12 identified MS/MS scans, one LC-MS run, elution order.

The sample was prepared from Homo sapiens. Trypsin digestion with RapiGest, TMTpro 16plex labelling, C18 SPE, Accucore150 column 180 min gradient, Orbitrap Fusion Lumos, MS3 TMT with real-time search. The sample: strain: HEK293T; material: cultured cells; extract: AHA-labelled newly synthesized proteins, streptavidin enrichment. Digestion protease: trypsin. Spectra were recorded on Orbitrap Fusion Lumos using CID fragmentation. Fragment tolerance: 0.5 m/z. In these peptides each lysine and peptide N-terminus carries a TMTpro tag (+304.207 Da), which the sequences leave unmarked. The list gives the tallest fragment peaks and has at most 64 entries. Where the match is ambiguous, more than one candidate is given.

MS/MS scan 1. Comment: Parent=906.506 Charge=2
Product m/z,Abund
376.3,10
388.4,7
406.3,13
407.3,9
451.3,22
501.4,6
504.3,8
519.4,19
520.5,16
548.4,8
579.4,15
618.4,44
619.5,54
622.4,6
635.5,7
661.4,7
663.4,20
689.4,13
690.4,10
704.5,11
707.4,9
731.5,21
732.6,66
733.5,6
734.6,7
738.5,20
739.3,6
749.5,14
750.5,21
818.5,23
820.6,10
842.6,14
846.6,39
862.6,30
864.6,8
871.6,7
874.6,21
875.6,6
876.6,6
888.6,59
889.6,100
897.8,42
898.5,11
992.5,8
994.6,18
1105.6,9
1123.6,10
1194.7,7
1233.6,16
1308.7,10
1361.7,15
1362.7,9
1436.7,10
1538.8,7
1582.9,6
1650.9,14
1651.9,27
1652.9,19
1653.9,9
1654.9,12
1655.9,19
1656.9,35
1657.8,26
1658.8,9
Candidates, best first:
1. AQNAESSLQQK 99%
Explained intensity: 36%
Protein's organism: Homo sapiens
Assignments: 889.6 y5-H2O; 618.4 b3; 897.8 prec-H2O(2+); 818.5 b5; 451.3 y1; 994.6 y6; 1233.6 b9; 579.4 y2; 1361.7 b10; 689.4 b4; 1308.7 y9; 1436.7 y10; 820.6 y4; 1123.6 y7; 376.3 b1; 1362.7 b10 isotope; 1105.6 b8; 707.4 y3; 992.5 b7; 504.3 b2; 661.4 a4; 1194.7 y8

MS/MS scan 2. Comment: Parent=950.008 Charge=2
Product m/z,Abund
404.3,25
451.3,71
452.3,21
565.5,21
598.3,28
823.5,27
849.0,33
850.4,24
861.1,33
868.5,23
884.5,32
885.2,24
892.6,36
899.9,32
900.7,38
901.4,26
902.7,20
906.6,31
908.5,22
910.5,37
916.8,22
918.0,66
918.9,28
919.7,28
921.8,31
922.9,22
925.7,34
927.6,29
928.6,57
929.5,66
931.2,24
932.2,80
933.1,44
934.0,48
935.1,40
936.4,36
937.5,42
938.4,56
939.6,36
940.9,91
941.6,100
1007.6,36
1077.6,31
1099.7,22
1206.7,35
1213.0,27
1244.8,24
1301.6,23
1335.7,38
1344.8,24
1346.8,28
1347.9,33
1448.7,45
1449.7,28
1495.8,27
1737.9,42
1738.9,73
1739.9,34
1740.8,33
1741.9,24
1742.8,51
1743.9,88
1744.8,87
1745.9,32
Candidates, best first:
1. VSESNGEFFFK 90%
Explained intensity: 17%
Protein's organism: Homo sapiens
Assignments: 940.9 prec-H2O(2+); 451.3 y1; 1448.7 b10; 1007.6 b7; 892.6 y4; 1449.7 b10 isotope; 598.3 y2; 1495.8 y10; 404.3 b1; 1301.6 b9; 452.3 y1 isotope

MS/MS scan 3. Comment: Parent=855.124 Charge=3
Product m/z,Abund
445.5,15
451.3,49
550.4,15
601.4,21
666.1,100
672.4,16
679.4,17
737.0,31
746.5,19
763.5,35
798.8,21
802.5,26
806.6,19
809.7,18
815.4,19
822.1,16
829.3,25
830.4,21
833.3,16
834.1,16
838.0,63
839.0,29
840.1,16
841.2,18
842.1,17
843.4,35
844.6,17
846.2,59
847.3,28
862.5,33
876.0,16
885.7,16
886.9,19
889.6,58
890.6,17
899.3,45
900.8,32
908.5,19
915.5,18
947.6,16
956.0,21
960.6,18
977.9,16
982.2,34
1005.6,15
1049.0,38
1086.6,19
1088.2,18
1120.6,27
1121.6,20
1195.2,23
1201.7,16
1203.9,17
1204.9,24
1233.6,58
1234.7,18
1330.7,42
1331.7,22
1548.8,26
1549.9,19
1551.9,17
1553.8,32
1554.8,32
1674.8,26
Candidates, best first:
1. TEVEVEELPPIDHGIPITDR 90%
Explained intensity: 26%
Protein's organism: Homo sapiens
Assignments: 666.1 y12(2+); 1233.6 y11 or b8; 1330.7 y12 or b9; 763.5 b4; 982.2 b15(2+); 862.5 b5; 900.8 y16(2+); 1120.6 b7; 1195.2 b19(2+); 601.4 y5; 1121.6 b7 isotope; 908.5 y8

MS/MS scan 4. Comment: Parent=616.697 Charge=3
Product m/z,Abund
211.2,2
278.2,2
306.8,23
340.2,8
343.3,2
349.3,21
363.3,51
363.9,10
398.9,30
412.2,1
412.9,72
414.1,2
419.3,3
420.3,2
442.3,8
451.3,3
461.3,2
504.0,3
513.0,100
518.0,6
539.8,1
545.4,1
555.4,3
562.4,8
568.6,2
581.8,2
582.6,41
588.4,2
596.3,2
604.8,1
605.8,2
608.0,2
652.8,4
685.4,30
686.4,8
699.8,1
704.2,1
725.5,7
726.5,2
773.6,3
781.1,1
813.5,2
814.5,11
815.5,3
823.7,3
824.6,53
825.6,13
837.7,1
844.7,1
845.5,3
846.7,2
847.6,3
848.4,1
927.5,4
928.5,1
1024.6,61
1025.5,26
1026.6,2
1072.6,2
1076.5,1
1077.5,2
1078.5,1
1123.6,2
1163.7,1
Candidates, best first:
1. HLGLVPLEPGGWLR 99%
Explained intensity: 85%
Protein's organism: Homo sapiens
Assignments: 513.0 y9(2+); 412.9 b5(2+); 1024.6 y9; 824.6 b5; 363.3 b4(2+); 582.6 b8(2+); 685.4 y6; 398.9 y7-H2O(2+); 1025.5 y9 isotope; 306.8 b3(2+); 825.6 b5 isotope; 814.5 y7; 686.4 y6 isotope; 442.3 b1; 562.4 y10(2+); 725.5 b4; 518.0 b7(2+); 927.5 y8; 504.0 y9-H2O(2+); 815.5 y7 isotope; 555.4 b2; 278.2 b2(2+); 726.5 b4 isotope; 1123.6 y10; 928.5 y8 isotope; 1163.7 b8

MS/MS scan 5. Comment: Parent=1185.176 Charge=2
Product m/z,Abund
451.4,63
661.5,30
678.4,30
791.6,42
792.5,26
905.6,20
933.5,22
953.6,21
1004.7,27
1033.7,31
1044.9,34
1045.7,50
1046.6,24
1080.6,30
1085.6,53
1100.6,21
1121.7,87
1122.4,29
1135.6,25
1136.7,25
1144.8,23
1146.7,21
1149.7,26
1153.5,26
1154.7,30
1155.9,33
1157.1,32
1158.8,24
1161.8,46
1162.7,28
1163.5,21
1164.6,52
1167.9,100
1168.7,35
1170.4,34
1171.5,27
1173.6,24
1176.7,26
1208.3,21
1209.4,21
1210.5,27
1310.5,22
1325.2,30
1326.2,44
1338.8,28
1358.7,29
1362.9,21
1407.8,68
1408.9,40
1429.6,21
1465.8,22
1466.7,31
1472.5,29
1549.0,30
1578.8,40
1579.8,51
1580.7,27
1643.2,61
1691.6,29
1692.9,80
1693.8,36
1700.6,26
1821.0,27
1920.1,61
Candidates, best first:
1. FLQQMQQEQIIQVK 90%
Explained intensity: 17%
Protein's organism: Homo sapiens
Assignments: 451.4 y1; 1161.8 y7; 791.6 y4; 1578.8 b10; 678.4 y3; 1080.6 b6; 661.5 y3-NH3; 1549.0 y10; 1162.7 y7 isotope; 792.5 y4 isotope; 1465.8 b9

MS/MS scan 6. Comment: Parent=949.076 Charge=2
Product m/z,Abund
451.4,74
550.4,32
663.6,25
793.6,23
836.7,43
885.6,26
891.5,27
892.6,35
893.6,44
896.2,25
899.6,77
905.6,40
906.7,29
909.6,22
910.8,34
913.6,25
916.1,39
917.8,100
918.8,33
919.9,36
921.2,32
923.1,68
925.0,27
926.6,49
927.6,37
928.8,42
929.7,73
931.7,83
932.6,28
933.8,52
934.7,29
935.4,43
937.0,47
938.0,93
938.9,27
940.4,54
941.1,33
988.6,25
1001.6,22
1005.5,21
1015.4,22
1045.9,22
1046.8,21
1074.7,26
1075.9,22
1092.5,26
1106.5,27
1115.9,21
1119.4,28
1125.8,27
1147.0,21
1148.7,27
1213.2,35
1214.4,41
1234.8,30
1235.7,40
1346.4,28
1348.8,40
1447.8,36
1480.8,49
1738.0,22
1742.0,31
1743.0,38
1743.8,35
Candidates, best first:
1. LSATESIVEIVK 90%
Explained intensity: 15%
Protein's organism: Homo sapiens
Assignments: 451.4 y1; 940.4 prec-H2O(2+); 893.6 b6; 550.4 y2; 1234.8 b9; 891.5 y5; 1074.7 y7-NH3; 988.6 b7-H2O; 663.6 y3; 1075.9 y7-NH3 isotope

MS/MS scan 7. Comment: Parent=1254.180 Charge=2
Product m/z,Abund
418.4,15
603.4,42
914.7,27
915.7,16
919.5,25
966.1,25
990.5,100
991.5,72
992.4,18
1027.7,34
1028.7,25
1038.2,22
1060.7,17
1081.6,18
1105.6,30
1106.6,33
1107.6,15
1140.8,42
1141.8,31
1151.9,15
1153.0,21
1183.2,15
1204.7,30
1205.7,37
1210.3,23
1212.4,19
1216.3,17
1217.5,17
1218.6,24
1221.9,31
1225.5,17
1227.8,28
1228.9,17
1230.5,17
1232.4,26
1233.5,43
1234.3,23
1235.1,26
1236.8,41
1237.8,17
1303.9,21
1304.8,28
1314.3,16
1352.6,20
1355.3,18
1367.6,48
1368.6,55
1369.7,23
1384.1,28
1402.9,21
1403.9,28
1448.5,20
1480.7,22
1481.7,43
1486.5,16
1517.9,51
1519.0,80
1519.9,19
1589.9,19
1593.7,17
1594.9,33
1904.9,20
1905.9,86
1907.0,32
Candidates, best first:
1. IGQPTLLLYVDAGPETMTQR 90%
Explained intensity: 36%
Protein's organism: Homo sapiens
Assignments: 990.5 y9; 991.5 y9 isotope; 1517.9 b11; 1367.6 y12; 1140.8 b8; 603.4 b3; 1027.7 b7; 1141.8 b8 isotope; 1204.7 y11; 1105.6 y10; 914.7 b6; 919.5 y8; 1028.7 b7 isotope; 1480.7 y13; 1303.9 b9; 1402.9 b10; 1904.9 y17; 915.7 b6 isotope; 418.4 b1

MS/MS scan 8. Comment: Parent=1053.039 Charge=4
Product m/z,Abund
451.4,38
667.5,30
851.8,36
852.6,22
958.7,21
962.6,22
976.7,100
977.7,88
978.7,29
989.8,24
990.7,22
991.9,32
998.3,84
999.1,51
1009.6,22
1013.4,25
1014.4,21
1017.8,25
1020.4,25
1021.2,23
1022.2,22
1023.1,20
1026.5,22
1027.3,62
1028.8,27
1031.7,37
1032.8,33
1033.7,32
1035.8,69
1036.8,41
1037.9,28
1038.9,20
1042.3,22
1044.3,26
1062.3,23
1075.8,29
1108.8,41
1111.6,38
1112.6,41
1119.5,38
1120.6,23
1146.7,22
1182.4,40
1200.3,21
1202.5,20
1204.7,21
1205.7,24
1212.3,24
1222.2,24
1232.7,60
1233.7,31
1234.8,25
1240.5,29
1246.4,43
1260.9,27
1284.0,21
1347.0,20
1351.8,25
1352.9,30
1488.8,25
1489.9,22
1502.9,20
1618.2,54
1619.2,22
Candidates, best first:
1. NGQESGLEIGTDTIQFGAPASNGNENEVVPVLSEK 90%
Explained intensity: 26%
Protein's organism: Homo sapiens
Assignments: 976.7 y6; 1232.7 b9; 451.4 y1; 1119.5 b8; 1233.7 b9 isotope; 1352.9 y23(2+); 667.5 y3; 1075.8 y7; 1044.3 y17(2+); 1017.8 b17-H2O(2+); 1062.3 b18(2+); 1120.6 b8 isotope; 1026.5 b17(2+); 962.6 a7; 1204.7 a9; 958.7 y6-H2O

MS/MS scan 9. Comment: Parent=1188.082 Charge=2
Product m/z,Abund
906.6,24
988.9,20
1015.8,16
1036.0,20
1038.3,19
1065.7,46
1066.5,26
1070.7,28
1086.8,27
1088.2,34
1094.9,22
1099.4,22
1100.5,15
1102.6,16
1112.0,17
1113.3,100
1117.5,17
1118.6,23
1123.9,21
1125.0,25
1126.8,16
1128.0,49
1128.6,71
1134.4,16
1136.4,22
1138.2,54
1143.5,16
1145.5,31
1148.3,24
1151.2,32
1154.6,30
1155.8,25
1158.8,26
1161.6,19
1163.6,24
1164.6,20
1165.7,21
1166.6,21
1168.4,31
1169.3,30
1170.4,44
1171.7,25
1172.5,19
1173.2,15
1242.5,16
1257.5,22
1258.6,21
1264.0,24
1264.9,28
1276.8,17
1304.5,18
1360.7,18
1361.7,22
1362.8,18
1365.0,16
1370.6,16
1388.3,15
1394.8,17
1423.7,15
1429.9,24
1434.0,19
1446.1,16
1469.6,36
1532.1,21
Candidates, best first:
1. TLNASDVLSAMEEMEFQR 90%
Explained intensity: 15%
Protein's organism: Homo sapiens
Assignments: 1170.4 y9; 1469.6 y12; 906.6 b6; 1118.6 b8; 1257.5 y10; 1099.4 y8; 1258.6 y10 isotope; 1276.8 b10; 1370.6 y11; 1100.5 y8 isotope

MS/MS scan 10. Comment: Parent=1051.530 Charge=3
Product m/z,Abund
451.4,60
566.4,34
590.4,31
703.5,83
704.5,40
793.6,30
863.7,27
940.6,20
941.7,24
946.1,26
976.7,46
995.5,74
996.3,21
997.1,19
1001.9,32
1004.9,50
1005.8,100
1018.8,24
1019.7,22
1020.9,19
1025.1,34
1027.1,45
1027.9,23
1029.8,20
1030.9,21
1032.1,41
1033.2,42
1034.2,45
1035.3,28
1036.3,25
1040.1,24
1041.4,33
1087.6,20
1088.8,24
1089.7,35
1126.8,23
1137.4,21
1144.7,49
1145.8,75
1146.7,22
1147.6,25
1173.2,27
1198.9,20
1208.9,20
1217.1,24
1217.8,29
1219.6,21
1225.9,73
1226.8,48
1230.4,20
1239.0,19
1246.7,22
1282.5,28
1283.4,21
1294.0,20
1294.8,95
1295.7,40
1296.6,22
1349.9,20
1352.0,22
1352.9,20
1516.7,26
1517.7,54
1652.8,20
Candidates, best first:
1. DAVLPEQSPGDFDFNEFFNLDK 90%
Explained intensity: 25%
Protein's organism: Homo sapiens
Assignments: 703.5 b4; 1225.9 y18(2+); 451.4 y1; 1004.9 y14(2+); 1144.7 b8; 704.5 b4 isotope; 566.4 y2; 590.4 b3; 793.6 y4; 1282.5 y19(2+); 1352.0 b21(2+); 940.6 y5; 1087.6 y6

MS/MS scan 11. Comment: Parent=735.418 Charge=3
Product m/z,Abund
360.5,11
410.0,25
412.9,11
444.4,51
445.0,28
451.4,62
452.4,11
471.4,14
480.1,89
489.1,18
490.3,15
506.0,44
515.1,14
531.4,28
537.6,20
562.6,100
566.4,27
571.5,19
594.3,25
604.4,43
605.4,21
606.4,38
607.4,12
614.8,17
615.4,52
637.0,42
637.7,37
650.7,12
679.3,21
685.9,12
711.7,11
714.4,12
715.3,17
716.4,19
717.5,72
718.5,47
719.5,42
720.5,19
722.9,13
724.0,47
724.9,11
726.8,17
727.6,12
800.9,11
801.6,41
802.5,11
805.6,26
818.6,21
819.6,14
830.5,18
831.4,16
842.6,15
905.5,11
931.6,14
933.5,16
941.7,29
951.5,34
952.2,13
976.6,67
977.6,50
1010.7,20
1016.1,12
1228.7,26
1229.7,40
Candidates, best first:
1. GPFLVSAPLSTIINWER 99%
Explained intensity: 34%
Assignments: 717.5 y5; 976.6 b7; 977.6 b7 isotope; 604.4 y4; 606.4 b3; 637.7 b10(2+); 951.5 b15(2+); 566.4 y9(2+); 1228.7 y10; 594.3 b9(2+); 818.6 b5; 605.4 y4 isotope; 537.6 b8(2+); 830.5 y6; 614.8 y10(2+); 490.3 y3; 819.6 b5 isotope; 931.6 y7; 650.7 y11(2+); 607.4 b3 isotope; 905.5 b6

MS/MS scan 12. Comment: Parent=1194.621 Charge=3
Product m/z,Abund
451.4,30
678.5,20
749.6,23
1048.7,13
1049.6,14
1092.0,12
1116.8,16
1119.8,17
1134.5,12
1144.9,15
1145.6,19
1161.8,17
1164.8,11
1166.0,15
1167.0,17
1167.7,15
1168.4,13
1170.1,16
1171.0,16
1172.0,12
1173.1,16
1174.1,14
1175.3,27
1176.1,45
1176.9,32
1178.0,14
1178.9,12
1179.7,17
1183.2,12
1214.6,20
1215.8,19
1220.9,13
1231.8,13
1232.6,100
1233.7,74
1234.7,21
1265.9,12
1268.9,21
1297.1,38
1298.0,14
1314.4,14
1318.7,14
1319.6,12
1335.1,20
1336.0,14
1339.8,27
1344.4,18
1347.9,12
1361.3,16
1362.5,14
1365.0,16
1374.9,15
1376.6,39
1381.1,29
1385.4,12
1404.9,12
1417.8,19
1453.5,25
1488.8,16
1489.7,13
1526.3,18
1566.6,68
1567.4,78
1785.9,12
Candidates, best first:
1. EPVGDDESVPENVLSFDDLTADALANLK 90%
Explained intensity: 30%
Protein's organism: Homo sapiens
Assignments: 1232.6 b9; 1233.7 b9 isotope; 1566.6 b27(2+); 451.4 y1; 749.6 y4; 1268.9 y21(2+); 1214.6 b9-H2O; 678.5 y3; 1526.3 y26(2+); 1119.8 y8; 1220.9 y9; 1048.7 y7